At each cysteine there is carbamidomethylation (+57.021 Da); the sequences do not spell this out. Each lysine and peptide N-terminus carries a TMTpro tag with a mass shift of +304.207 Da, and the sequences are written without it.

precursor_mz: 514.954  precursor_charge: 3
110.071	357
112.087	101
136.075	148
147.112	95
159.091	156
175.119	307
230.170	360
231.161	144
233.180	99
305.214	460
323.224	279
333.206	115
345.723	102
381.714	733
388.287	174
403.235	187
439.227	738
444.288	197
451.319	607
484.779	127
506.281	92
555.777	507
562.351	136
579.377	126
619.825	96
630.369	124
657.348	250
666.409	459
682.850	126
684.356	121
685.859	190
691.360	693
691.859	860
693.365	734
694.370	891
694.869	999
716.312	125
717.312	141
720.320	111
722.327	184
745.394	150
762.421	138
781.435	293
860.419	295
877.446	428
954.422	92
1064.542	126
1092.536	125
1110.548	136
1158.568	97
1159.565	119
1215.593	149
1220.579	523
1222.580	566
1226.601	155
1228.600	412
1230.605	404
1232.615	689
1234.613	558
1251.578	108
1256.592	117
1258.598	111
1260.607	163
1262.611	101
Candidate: RWDDSQK
Confidence in the match: near certain
Modified residues: only the fixed ones
Molecular formula: C55[13C]14H109N15[15N]4O20
Theoretical neutral mass: 1541.8447 Da
Cleavages seen: 5 of 6
Fragment assignments: {"112.087": "imm R-NH3", "159.091": "imm W", "231.161": "b1++", "305.214": "intact tag", "381.714": "b3++", "439.227": "b4++", "451.319": "y1+", "562.351": "y2-NH3+", "579.377": "y2+", "630.369": "b2-NH3+", "666.409": "y3+", "745.394": "b3-NH3+", "762.421": "b3+", "781.435": "y4+", "860.419": "b4-NH3+", "877.446": "b4+", "1064.542": "a6+", "1092.536": "b6+"}

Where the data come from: Origin (species): Homo sapiens. Proteolysis was carried out with trypsin. The fragmentation method was HCD, and the measurements were made on Orbitrap Exploris 480.